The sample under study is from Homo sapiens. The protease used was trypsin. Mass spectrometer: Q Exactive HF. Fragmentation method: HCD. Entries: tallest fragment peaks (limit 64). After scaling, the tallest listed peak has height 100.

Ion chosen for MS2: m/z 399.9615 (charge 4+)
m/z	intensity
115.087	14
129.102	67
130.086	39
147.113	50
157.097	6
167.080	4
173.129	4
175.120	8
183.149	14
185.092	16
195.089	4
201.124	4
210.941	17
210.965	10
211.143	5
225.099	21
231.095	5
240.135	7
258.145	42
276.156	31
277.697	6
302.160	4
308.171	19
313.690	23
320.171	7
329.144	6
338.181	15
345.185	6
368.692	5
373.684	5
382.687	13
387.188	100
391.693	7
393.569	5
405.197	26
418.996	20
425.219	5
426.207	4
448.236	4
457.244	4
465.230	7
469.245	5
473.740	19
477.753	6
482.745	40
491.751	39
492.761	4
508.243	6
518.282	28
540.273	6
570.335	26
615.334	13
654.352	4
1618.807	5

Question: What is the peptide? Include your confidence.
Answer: LSHSTKPSGSPLEEK
Estimated confidence: 0.99
Other candidates: none

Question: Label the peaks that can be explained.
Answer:
129.10,y1-H2O
130.09,y1-NH3
147.11,y1
157.10,int. PS-CO
167.08,int. PS-H2O
173.13,a2
183.15,int. PL-CO
185.09,int. PS
201.12,b2
211.14,int. PL
225.10,int. SH
258.15,y2-H2O
276.16,y2
308.17,y5^2
320.17,b3-H2O
329.14,int. PSGS
338.18,b3
387.19,y3-H2O
405.20,y3
425.22,b4
448.24,b9^2
482.75,b10-H2O^2
491.75,b10^2
518.28,y4
540.27,b11^2
615.33,y5
654.35,b6

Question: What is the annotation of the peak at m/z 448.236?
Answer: m/z 448.236 corresponds to b9^2, i.e. the first 9 residues (LSHSTKPSG), charge 2+.

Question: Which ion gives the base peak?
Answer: m/z 387.188 corresponds to y3-H2O, i.e. the last 3 residues (EEK), charge 1+ after loss of water.